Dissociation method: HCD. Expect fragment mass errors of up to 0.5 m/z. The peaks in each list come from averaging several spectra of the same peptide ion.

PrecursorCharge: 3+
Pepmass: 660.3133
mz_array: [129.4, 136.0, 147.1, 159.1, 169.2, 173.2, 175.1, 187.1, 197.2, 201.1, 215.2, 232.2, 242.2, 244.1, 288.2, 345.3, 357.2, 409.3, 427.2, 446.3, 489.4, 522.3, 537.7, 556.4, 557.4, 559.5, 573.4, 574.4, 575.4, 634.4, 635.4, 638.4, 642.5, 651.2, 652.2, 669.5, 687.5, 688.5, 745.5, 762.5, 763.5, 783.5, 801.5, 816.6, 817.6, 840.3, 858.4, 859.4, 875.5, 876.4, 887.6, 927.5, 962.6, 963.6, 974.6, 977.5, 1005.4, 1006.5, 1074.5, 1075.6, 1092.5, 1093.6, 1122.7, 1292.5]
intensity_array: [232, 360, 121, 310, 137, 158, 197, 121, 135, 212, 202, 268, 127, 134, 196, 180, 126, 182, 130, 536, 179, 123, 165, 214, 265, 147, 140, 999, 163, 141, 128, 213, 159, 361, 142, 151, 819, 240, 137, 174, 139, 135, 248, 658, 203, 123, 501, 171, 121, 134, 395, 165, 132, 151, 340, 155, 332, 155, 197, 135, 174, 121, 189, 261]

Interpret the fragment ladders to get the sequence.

Taking the precursor at m/z 660.3133 with its charge of 3+, we get a neutral mass of 1977.918 Da.

y fragments, read from the C-terminus, starting with one water and one proton (19.018):
y1 175.1: +156.1 = R
y2 232.2: +57.1 = G
y3 345.3: +113.1 = L/I
y4 446.3: +101.0 = T
y5 574.4: +128.1 = K/Q
y6 687.5: +113.1 = L/I
y7 816.6: +129.1 = E
y8 887.6: +71.0 = A
y9 974.6: +87.0 = S
Remaining mass between the last y ion and MH+: 1004.3 = a gap, not read here

Take a proton (1.007) as the start and read the b series from the N-terminus:
b 638.4: +637.4 = a gap, not read here
b 801.5: +163.1 = Y
b 858.4: +56.9 = G
b 1005.4: +147.0 = F
b 1092.5: +87.1 = S
b 1292.5: +200.0 = a mass that would fit A + E, or C + P, or L/I + S, or T + V

Sequence with mass gaps: (637.4 Da)YGFSAEL(K/Q)TLGR. Leu and Ile weigh the same, so both are written L.

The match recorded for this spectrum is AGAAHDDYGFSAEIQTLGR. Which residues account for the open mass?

637.4: AGAAHDD, 637.246 by calculation
Whole peptide: calculated 1977.918 Da, measured 1977.918.

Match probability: 99%
Fragment ions:
imm Y 136.0
y3++ 173.2
y1 175.1
y2-NH3 215.2
y2 232.2
y3 345.3
y4 446.3
y5-H2O 556.4
y5-NH3 557.4
b12-H2O++ 573.4
y5 574.4
y5 iso1 575.4
b7 638.4
y6 687.5
y6 iso1 688.5
b8-H2O 783.5
b8 801.5
y7 816.6
y7 iso1 817.6
b9 858.4
b9 iso1 859.4
y8 887.6
y9 974.6
b10 1005.4
b10 iso1 1006.5
b11-H2O 1074.5
b11-H2O iso1 1075.6
b11 1092.5
b11 iso1 1093.6
b13 1292.5